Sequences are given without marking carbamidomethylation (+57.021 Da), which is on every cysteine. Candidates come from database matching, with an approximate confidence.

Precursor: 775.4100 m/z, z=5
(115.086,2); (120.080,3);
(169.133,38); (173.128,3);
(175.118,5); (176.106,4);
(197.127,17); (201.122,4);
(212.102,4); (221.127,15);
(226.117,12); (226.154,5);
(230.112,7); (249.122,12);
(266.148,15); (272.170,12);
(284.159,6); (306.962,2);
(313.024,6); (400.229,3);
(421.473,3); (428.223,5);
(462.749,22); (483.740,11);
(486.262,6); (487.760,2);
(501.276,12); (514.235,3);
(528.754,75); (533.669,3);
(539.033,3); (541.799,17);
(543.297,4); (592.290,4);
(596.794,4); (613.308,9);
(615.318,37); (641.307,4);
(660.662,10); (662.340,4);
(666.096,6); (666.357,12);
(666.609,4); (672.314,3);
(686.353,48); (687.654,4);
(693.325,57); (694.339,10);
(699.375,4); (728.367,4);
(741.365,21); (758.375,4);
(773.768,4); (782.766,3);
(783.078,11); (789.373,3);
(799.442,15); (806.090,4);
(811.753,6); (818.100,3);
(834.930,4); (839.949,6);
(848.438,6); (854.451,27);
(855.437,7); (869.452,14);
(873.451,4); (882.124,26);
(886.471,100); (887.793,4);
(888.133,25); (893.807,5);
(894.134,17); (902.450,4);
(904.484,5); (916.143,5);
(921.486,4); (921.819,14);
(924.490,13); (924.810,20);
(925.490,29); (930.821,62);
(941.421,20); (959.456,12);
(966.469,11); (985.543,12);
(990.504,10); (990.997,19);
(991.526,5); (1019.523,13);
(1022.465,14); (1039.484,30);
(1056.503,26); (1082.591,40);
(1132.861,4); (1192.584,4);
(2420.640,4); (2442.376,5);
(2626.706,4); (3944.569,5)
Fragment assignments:
m/z 120.08: imm F
m/z 175.12: y1
m/z 212.10: b2-H2O
m/z 230.11: b2
m/z 266.15: internal PVS-H2O
m/z 272.17: y2
m/z 284.16: internal PVS
m/z 400.23: y3
m/z 483.74: b8(2+)
m/z 501.28: y4
m/z 514.24: b4
m/z 541.80: y10(2+)
m/z 613.31: b5
m/z 615.32: y5
m/z 686.35: y6
m/z 741.37: b6
m/z 782.77: b20(3+)
m/z 799.44: y7
m/z 811.75: b21(3+)
m/z 854.45: b22(3+)
m/z 869.45: y8-NH3
m/z 886.47: y8
m/z 888.13: b23(3+)
m/z 930.82: b24(3+)
m/z 966.47: b8
m/z 985.54: y9
m/z 991.53: b17(2+)
m/z 1082.59: y10
Proposed peptides:
  TQFHVQPQPQPKPQVQLHVQSQTQPVSLANTQPR picked at isotope +1 [0.85]
  another sequence or form [0.15]
Modifications: none
Chemical formula: C170H271N53O51
Theoretical neutral mass: 3871.0242 Da
Matched intensity: 42%
Cleavages seen: 20 of 33
Protein's organism: Homo sapiens
Measured neutral mass: 3872.014 Da (M+1 peak)

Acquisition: The sample analysed here came from Homo sapiens. Note that fragmentation was by HCD.